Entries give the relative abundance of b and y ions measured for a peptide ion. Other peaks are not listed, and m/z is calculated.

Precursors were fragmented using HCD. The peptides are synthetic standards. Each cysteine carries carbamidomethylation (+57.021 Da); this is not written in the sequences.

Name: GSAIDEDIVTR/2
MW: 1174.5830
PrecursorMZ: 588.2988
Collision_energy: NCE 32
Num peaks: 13
145.061 5 b2
175.119 6 y1
216.098 21 b3
276.167 8 y2
329.182 4 b4
375.235 12 y3
480.753 2 y8++
488.319 19 y4
603.346 18 y5
732.389 26 y6
847.416 100 y7
960.500 21 y8
1031.537 5 y9

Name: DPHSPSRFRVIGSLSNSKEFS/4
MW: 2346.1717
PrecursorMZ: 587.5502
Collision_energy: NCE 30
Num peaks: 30
106.050 47 y1
213.087 19 b2
253.118 88 y2
350.146 19 b3
356.169 3 y6++
382.161 12 y3
399.685 6 y7++
510.256 16 y4
517.279 16 b14+++
524.279 6 y14+++
546.290 41 b15+++
576.313 3 y15+++
584.304 12 b16+++
597.288 31 y5
613.315 22 b17+++
637.674 12 y17+++
656.013 6 b18+++
666.685 72 y18+++
675.357 6 b12++
699.027 38 b19+++
711.331 31 y6
712.381 100 y13++
718.873 47 b13++
748.050 6 b20+++
775.415 22 b14++
798.363 28 y7
818.931 34 b15++
875.953 19 b16++
911.447 6 y8
919.469 12 b17++

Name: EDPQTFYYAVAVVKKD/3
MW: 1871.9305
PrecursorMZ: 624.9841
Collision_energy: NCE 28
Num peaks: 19
134.045 19 y1
245.077 37 b2
262.140 16 y2
330.208 16 y6++
379.742 16 y7++
390.235 19 y3
415.261 12 y8++
489.303 25 y4
496.792 16 y9++
578.324 31 y10++
588.372 25 y5
651.858 44 y11++
659.409 62 y6
702.382 84 y12++
766.411 28 y13++
814.938 100 y14++
829.514 19 y8
992.578 16 y9
1403.757 6 y12

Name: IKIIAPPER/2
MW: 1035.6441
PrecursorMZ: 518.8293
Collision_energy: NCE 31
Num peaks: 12
175.119 6 y1
242.186 42 b2
355.270 29 b3
401.214 1 y3
462.287 26 y8++
468.354 6 b4
498.267 50 y4
539.392 8 b5
569.304 48 y5
682.388 73 y6
795.472 100 y7
923.567 1 y8

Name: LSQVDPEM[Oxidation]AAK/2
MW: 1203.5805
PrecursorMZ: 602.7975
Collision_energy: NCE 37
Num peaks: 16
147.113 7 y1
201.123 10 b2
218.150 7 y2
289.187 10 y3
329.182 10 b3
331.663 16 y6++
389.176 3 y7++
428.250 2 b4
436.222 15 y4
565.265 6 y5
662.318 100 y6
777.345 32 y7
876.413 20 y8
987.445 5 b9
1004.472 2 y9
1091.504 4 y10

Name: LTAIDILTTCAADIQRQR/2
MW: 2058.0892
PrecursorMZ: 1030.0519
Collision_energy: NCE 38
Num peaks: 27
175.119 28 y1
215.139 19 b2
286.176 14 b3
303.178 12 y2
399.260 8 b4
459.279 5 y3
514.287 44 b5
559.280 5 y9++
587.337 5 y4
609.804 5 y10++
627.371 17 b6
660.328 8 y11++
700.421 62 y5
716.870 12 y12++
740.455 3 b7
773.412 100 y13++
815.448 6 y6
830.925 8 y14++
886.485 3 y7
887.467 5 y15++
922.986 6 y16++
957.522 5 y8
973.510 5 y17++
1117.553 6 y9
1218.601 8 y10
1319.648 9 y11
1432.733 6 y12

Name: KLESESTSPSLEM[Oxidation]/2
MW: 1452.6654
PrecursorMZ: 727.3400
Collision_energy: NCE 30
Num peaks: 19
166.053 100 y1
242.186 2 b2
295.096 25 y2
371.229 4 b3
408.180 7 y3
458.261 3 b4
495.212 3 y4
523.754 3 b10++
580.296 2 b11++
587.304 10 b5
592.265 39 y5
674.336 7 b6
679.297 5 y6
775.383 9 b7
862.415 34 b8
959.468 3 b9
1046.500 19 b10
1159.584 20 b11
1288.627 17 b12

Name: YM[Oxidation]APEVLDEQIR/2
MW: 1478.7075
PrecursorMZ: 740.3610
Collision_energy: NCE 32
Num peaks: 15
175.119 6 y1
288.203 2 y2
311.106 54 b2
382.143 21 b3
416.262 5 y3
545.304 20 y4
549.793 17 y9++
585.312 4 y10++
608.238 1 b5
660.331 14 y5
773.415 24 y6
872.484 19 y7
1001.526 12 y8
1098.579 100 y9
1169.616 60 y10